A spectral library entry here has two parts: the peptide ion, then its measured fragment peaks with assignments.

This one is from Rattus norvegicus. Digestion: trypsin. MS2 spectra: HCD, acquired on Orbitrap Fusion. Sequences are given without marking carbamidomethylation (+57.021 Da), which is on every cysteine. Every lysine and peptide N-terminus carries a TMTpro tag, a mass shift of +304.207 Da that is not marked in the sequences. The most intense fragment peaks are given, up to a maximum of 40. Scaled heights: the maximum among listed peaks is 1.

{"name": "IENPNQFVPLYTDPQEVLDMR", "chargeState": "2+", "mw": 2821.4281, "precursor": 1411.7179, "masses": [173.497,173.502,175.119,212.103,226.119,230.170,233.180,248.194,305.215,306.159,340.162,348.257,355.161,390.304,418.298,420.241,434.258,451.320,454.230,487.890,519.346,547.341,548.370,550.389,590.281,633.338,633.390,661.384,872.479,906.430,987.492,1000.538,1018.128,1049.625,1084.608,1147.607,1203.562,1246.672,1576.768,1578.767], "heights": [0.177,0.270,0.181,0.064,0.077,0.135,0.060,0.094,0.388,0.873,0.113,0.079,0.103,0.290,0.577,0.055,0.073,0.268,0.091,0.063,0.072,0.262,0.069,0.061,0.072,0.060,0.102,0.446,0.107,0.060,1.000,0.150,0.064,0.107,0.058,0.167,0.056,0.108,0.137,0.095], "ann": ["","","y(1)","int NP","int PQ","","","","cleaved tag","y(2)","int PNQ","","int PQE","a(1)","b(1)","","","","int PQEV","","a(2)","b(2)","","","int PLYTD","y(5)","a(3)","b(3)","b(5)","","y(8)","b(6)","","","","b(7)","y(10)","b(8)","y(13)",""]}
Certainty: 0.99

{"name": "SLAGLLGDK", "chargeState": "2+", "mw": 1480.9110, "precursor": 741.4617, "masses": [120.081,173.499,175.119,230.170,233.180,235.119,305.215,321.210,323.225,388.288,392.247,418.299,445.252,451.320,505.331,558.336,562.352,566.347,576.368,623.369,633.389,677.358,691.395,718.478,728.441,736.452,746.473,792.443,859.558,900.527,905.526,906.558,971.564,977.594,1031.604,1320.780,1321.781,1324.792,1325.794,1326.798], "heights": [0.117,0.097,0.100,0.209,0.079,0.079,0.185,1.000,0.292,0.074,0.222,0.089,0.048,0.299,0.183,0.053,0.056,0.059,0.163,0.191,0.163,0.056,0.115,0.086,0.071,0.132,0.200,0.157,0.102,0.051,0.058,0.083,0.077,0.066,0.085,0.046,0.067,0.064,0.096,0.154], "ann": ["","","","","","","cleaved tag","","","","b(1)","","","y(1)","b(2)","","","y(2)","b(3)","y(3)","b(4)","","","a(5)","","y(4)","b(5)","","b(6)","","","y(6)","","y(7)","b(8)","","","","",""]}
Certainty: 0.99